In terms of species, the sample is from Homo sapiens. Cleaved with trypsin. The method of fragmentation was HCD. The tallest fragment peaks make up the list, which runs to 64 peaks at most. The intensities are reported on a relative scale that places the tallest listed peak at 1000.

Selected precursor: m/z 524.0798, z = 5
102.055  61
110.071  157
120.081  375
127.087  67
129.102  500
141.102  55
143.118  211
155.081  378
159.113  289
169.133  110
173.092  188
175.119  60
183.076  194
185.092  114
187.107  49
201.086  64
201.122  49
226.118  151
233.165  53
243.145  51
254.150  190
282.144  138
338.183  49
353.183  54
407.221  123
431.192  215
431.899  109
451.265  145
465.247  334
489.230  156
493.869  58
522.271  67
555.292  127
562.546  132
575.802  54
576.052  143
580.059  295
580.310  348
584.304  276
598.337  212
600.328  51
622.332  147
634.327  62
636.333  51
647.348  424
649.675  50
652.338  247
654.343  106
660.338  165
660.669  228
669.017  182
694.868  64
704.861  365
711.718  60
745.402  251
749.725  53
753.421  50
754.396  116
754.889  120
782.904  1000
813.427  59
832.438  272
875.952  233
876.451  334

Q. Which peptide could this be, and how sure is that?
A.
#1 EAVANKGPVSVGVDARHPSFFLYR (confidence 99%)

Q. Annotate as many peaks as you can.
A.
- y(13)++, 782.90
- y(10)++, 647.35
- int. GP, 155.08
- imm(F), 120.08
- y(11)++, 704.86
- y(15)++ M+1, 876.45
- y(7)++, 465.25
- int. VS-CO, 159.11
- y(15)+++, 584.30
- y(6), 832.44
- y(5), 745.40
- b(7)-H2O, 652.34
- y(15)++, 875.95
- y(4), 598.34
- b(2)-H2O, 183.08
- int. GPV, 254.15
- a(2), 173.09
- imm(H), 110.07
- y(3), 451.27
- b(3)-H2O, 282.14
- b(12)++, 555.29
- y(12)++, 754.40
- int. PS, 185.09
- y(10)+++, 431.90
- int. GP-CO, 127.09
- y(13)+++, 522.27
- b(2), 201.09
- a(1), 102.06
- y(1), 175.12
- b(4)-H2O, 353.18
- int. NK, 243.15
- y(17)+++, 649.68
- y(2), 338.18
- int. VS, 187.11

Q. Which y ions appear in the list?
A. y1, y2, y3, y4, y5, y6, y7, y10, y11, y12, y13, y15 and y17.

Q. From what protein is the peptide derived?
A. Cathepsin S (CTSS, P25774), residues 240 to 263.

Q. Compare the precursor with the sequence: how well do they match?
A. That is an error of +0.7 ppm, since the calculated m/z is 524.0794.